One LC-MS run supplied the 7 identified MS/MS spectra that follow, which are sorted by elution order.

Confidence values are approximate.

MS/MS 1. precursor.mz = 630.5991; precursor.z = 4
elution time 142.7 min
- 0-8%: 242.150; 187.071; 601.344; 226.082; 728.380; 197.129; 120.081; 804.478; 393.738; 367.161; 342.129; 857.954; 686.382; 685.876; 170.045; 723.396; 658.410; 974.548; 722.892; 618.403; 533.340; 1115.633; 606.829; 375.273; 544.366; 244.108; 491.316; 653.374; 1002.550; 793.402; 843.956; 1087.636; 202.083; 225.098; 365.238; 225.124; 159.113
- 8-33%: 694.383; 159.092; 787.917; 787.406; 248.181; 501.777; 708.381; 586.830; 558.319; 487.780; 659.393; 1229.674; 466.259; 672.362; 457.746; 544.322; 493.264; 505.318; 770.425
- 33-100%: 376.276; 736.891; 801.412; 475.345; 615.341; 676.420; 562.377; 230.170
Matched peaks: 376.276 (y1), 475.345 (y2), 562.377 (y3), 676.420 (y4), 804.478 (y5), 533.340 (b2), 466.259 (b5^2+), 1002.550 (b6), 501.777 (b6^2+), 1115.633 (b7), 558.319 (b7^2+), 586.830 (b8^2+), 1229.674 (b9), 615.341 (b9^2+), 708.381 (b10^2+), 736.891 (b11^2+), 801.412 (b12^2+), 857.954 (b13^2+), 544.366 (y3-H2O), 658.410 (y4-H2O), 659.393 (y4-NH3), 393.738 (y5-H2O^2+), 653.374 (b3-NH3), 457.746 (b5-NH3^2+), 493.264 (b6-NH3^2+), 606.829 (b9-NH3^2+), 728.380 (b11-NH3^2+), 974.548 (a6), 1087.636 (a7), 187.071 (int. GE), 202.083 (int. NS), 242.150 (int. LQ), 244.108 (int. GW), 120.081 (imm F), 159.092 (imm W), 230.170 (intact tag)
Possible sequences: {"(tmt)-FRHFNALGGWGELQNSVK(tmt) picked at isotope +1": 0.99}
Modifications: a TMT 6/10/11-plex tag on the N-terminus and a TMT 6/10/11-plex tag on K18

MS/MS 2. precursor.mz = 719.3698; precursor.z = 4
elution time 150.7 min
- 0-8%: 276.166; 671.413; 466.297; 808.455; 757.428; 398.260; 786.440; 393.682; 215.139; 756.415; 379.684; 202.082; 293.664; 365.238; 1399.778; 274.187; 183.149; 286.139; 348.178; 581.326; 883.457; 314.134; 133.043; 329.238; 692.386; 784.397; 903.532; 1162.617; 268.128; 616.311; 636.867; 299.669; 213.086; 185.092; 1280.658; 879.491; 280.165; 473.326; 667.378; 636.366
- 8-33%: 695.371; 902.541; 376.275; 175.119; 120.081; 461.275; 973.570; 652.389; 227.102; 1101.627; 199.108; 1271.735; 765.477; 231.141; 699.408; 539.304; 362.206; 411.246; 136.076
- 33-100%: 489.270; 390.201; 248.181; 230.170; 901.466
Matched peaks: 175.119 (y1), 274.187 (y2), 411.246 (y3), 539.304 (y4), 652.389 (y5), 765.477 (y6), 902.541 (y7), 973.570 (y8), 1101.627 (y9), 1271.735 (y11), 636.366 (y11^2+), 1399.778 (y12), 390.201 (b1), 489.270 (b2), 699.408 (b4), 786.440 (b5), 901.466 (b6), 883.457 (b6-H2O), 362.206 (a1), 461.275 (a2), 671.413 (a4), 185.092 (int. DP-CO), 199.108 (int. PE-CO), 202.082 (int. SN), 213.086 (int. DP), 227.102 (int. PE), 314.134 (int. PES), 120.081 (imm F), 133.043 (imm C(cam)), 230.170 (intact tag), 636.867 (y11^2+ M+1)
Possible sequences: {"(tmt)-C(cam)VPLSDPESNFQGLQAHLLQHVR": 0.90}
Modifications: a TMT 6/10/11-plex tag on the N-terminus and carbamidomethylation on C1

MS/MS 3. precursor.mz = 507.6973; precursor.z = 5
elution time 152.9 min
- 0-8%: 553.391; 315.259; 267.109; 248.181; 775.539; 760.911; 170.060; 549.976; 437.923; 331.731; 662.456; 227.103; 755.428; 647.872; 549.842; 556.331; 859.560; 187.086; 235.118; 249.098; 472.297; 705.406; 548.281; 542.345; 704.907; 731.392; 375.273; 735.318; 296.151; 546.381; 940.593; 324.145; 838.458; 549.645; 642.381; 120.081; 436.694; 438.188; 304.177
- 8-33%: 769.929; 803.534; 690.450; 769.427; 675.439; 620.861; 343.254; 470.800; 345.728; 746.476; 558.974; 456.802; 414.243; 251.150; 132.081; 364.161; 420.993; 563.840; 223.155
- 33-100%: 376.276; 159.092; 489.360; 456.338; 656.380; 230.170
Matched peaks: 376.276 (y1), 489.360 (y2), 675.439 (y3), 746.476 (y4), 859.560 (y5), 343.254 (b1), 456.338 (b2), 553.391 (b3), 690.450 (b4), 345.728 (b4^2+), 803.534 (b5), 940.593 (b6), 470.800 (b6^2+), 563.840 (b7^2+), 620.861 (b8^2+), 414.243 (b8^3+), 656.380 (b9^2+), 437.923 (b9^3+), 704.907 (b10^2+), 769.427 (b11^2+), 558.974 (b12^3+), 647.872 (b9-NH3^2+), 760.911 (b11-NH3^2+), 315.259 (a1), 662.456 (a4), 775.539 (a5), 223.155 (int. HL-CO), 227.103 (int. PE), 235.118 (int. PH), 249.098 (int. EH-H2O), 251.150 (int. HL), 267.109 (int. EH), 296.151 (int. HW-CO), 324.145 (int. HW), 364.161 (int. PEH), 438.188 (int. HWN), 548.281 (int. PEHLA), 159.092 (imm W), 230.170 (intact tag), 705.406 (b10^2+ M+1), 769.929 (b11^2+ M+1)
Possible sequences: {"(tmt)-LLPHLHWNAPEHLAWLK(tmt) picked at isotope +1": 0.99}
Modifications: a TMT 6/10/11-plex tag on the N-terminus and a TMT 6/10/11-plex tag on K17

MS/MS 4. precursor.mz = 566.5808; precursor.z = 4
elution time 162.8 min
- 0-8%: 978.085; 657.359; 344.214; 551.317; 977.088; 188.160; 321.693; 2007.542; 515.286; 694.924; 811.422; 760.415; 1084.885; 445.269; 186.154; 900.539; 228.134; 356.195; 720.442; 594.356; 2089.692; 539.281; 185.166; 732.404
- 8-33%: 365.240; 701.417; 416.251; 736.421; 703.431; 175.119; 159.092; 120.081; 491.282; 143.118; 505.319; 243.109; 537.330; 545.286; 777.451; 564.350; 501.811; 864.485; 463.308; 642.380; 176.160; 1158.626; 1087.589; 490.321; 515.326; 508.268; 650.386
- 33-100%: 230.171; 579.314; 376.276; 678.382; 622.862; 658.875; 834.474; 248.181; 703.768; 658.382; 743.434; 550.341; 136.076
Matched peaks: 376.276 (y1), 445.269 (y5^2+), 501.811 (y6^2+), 537.330 (y7^2+), 594.356 (y8^2+), 622.862 (y9^2+), 658.382 (y10^2+), 743.434 (y12^2+), 416.251 (b1), 579.314 (b2), 678.382 (b3), 777.451 (b4), 834.474 (b5), 551.317 (a2), 650.386 (a3), 243.109 (int. AGN), 356.195 (int. LAGN), 136.076 (imm Y), 159.092 (imm W), 230.171 (intact tag)
Possible sequences: {"(tmt)-WYVVGLAGNAILREDK(tmt) picked at isotope +1": 0.98}
Modifications: a TMT 6/10/11-plex tag on the N-terminus and a TMT 6/10/11-plex tag on K16

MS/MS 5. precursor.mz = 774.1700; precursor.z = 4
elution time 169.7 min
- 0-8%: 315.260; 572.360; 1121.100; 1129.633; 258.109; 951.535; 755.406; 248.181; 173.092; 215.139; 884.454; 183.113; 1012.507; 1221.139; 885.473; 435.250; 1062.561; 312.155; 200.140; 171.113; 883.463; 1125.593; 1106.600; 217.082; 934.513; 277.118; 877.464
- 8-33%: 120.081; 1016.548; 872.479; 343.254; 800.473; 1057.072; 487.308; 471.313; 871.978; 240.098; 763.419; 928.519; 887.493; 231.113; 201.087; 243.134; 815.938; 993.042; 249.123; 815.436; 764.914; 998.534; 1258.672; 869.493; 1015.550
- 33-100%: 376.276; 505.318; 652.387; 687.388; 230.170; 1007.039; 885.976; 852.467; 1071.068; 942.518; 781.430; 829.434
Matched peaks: 376.276 (y1), 505.318 (y2), 652.387 (y3), 781.430 (y4), 852.467 (y5), 951.535 (y6), 343.254 (b1), 471.313 (b2), 572.360 (b3), 687.388 (b4), 800.473 (b5), 1016.548 (b7), 1129.633 (b8), 1258.672 (b9), 764.914 (b11^2+), 829.434 (b12^2+), 885.976 (b13^2+), 942.518 (b14^2+), 1007.039 (b15^2+), 1071.068 (b16^2+), 487.308 (y2-H2O), 763.419 (y4-H2O), 934.513 (y6-NH3), 1062.561 (y7-NH3), 869.493 (b6-H2O), 998.534 (b7-H2O), 877.464 (b13-NH3^2+), 315.260 (a1), 171.113 (int. VA), 173.092 (int. AE-CO), 201.087 (int. AE), 215.139 (int. EL-CO), 217.082 (int. TD), 240.098 (int. EQ-H2O), 243.134 (int. EL), 249.123 (int. EF-CO), 258.109 (int. EQ), 277.118 (int. EF), 120.081 (imm F), 230.170 (intact tag)
Possible sequences: {"(tmt)-LQTDISELENRELLEQVAEFEK(tmt) picked at isotope +2": 0.99}
Modifications: a TMT 6/10/11-plex tag on the N-terminus and a TMT 6/10/11-plex tag on K22

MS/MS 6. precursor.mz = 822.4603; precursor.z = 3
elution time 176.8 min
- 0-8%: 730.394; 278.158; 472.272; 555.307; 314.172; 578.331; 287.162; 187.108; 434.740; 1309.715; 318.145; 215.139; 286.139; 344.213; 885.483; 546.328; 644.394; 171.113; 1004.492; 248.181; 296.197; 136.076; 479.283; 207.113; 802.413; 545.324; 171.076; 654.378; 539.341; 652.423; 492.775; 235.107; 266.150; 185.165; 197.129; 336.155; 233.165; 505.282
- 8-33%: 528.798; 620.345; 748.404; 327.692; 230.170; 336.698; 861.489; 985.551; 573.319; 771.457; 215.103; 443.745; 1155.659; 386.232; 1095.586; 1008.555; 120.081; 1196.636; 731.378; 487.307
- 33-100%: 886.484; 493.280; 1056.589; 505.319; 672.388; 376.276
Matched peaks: 376.276 (y1), 505.319 (y2), 620.345 (y3), 748.404 (y4), 861.489 (y5), 1008.555 (y6), 1095.586 (y7), 1196.636 (y8), 1309.715 (y9), 344.213 (b1), 472.272 (b2), 573.319 (b3), 672.388 (b4), 771.457 (b5), 886.484 (b6), 985.551 (b7), 1056.589 (b8), 1155.659 (b9), 487.307 (y2-H2O), 730.394 (y4-H2O), 731.378 (y4-NH3), 555.307 (b3-H2O), 654.378 (b4-H2O), 545.324 (a3), 644.394 (a4), 171.113 (int. VA), 187.108 (int. VD-CO), 197.129 (int. LT-H2O), 207.113 (int. SF-CO), 215.103 (int. VD), 215.139 (int. LT), 235.107 (int. SF), 286.139 (int. DVA), 314.172 (int. VVD), 318.145 (int. TSF-H2O), 336.155 (int. TSF), 120.081 (imm F), 230.170 (intact tag), 546.328 (a3 M+1)
Possible sequences: {"(tmt)-NQTVVDVAVLTSFLQDEK(tmt) picked at isotope +1": 0.99}
Modifications: a TMT 6/10/11-plex tag on the N-terminus and a TMT 6/10/11-plex tag on K18

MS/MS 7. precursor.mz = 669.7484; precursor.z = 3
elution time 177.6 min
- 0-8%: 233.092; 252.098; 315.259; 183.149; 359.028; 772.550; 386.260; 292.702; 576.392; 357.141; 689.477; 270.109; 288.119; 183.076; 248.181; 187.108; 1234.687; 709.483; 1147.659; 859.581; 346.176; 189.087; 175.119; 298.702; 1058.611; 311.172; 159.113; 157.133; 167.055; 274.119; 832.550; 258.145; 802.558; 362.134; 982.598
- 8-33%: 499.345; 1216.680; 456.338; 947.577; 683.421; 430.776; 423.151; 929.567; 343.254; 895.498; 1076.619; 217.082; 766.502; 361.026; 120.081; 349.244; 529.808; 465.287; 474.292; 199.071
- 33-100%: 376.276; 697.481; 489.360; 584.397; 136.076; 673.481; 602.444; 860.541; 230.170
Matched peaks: 376.276 (y1), 489.360 (y2), 602.444 (y3), 673.481 (y4), 772.550 (y5), 859.581 (y6), 343.254 (b1), 456.338 (b2), 584.397 (b3), 697.481 (b4), 860.541 (b5), 947.577 (b6), 1076.619 (b7), 1147.659 (b8), 1234.687 (b9), 929.567 (b6-H2O), 1058.611 (b7-H2O), 1216.680 (b9-H2O), 315.259 (a1), 832.550 (a5), 159.113 (int. SV-CO), 187.108 (int. SV), 189.087 (int. SE-CO), 199.071 (int. SE-H2O), 217.082 (int. SE), 258.145 (int. ASV), 270.109 (int. SEA-H2O), 288.119 (int. SEA), 136.076 (imm Y), 230.170 (intact tag)
Possible sequences: {"(tmt)-LLQLYSEASVALLK(tmt) picked at isotope +1": 0.99}
Modifications: a TMT 6/10/11-plex tag on the N-terminus and a TMT 6/10/11-plex tag on K14

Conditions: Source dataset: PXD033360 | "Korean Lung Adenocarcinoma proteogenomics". The sample was sourced from Homo sapiens. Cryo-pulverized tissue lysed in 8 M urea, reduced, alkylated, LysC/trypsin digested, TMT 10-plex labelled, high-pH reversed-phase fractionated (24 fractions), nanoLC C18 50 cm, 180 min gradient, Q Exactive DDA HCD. Conditions of this sample: material: lung tissue; clinical group: never-smoker lung adenocarcinoma without EGFR or ALK alteration; extract: tryptic peptides, high-pH reversed-phase fraction, global proteome; fraction: 3. For digestion, trypsin was used. Fragment spectra were generated by HCD and measured on Q Exactive.